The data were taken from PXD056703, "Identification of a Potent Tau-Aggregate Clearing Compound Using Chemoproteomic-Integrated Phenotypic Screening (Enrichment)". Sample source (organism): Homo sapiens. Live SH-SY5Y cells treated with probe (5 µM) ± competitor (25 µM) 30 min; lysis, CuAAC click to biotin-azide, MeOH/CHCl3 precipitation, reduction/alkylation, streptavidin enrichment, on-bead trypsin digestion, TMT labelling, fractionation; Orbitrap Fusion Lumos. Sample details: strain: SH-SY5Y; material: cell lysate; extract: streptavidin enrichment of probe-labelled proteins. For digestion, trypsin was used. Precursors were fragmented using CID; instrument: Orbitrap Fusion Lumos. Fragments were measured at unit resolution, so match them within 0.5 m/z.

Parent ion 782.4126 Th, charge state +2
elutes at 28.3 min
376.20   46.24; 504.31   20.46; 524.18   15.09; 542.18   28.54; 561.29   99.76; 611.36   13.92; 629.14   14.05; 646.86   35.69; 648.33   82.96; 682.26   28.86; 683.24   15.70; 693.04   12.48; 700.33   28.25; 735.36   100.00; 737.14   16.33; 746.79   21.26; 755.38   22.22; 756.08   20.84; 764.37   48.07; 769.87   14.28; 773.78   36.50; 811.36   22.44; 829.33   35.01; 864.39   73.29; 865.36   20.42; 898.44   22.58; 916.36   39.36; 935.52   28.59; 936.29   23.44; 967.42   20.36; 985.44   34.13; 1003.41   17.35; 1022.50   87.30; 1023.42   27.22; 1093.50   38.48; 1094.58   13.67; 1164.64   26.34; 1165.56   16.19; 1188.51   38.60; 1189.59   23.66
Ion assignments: y1 +K(tmt) = 376.20; y2 +Q = 504.31; y3 +G = 561.29; y4 +S = 648.33; y5 +S = 735.36; y6 +E = 864.39; y7 +A = 935.52; y8 +S = 1022.50; y9 +A = 1093.50; y10 +A = 1164.64; y11^2 +Q = 646.86; y13^2 +SI = 746.79; b6 = 542.18; b7 +S = 629.14; b8 +A = 700.33; b9 +E = 829.33; b10 +S = 916.36; b11 +S = 1003.41; b13 +GQ = 1188.51; b6-18 = 524.18; b8-18 = 682.26; b9-18 = 811.36; b10-18 = 898.44; b11-18 = 985.44; precursor-18^2 = 773.78; y6 iso1 = 865.36; y8 iso1 = 1023.42; y9 iso1 = 1094.58; y10 iso1 = 1165.56; b13 iso1 = 1189.59
Proposed sequence: ASIQAASAESSGQK(tmt) - almost certain
Elemental formula: C61[13C]4H111N18[15N]O25 | Precursor mass error: +0.2 ppm | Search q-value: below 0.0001 | Protein: Deoxynucleotidyltransferase terminal-interacting protein 2 (DNTTIP2, Q5QJE6) | Position in protein: 11-24 | Taxon: Homo sapiens | Precursor neutral mass: 1562.811 Da | Stretches of unproven order: S2-I3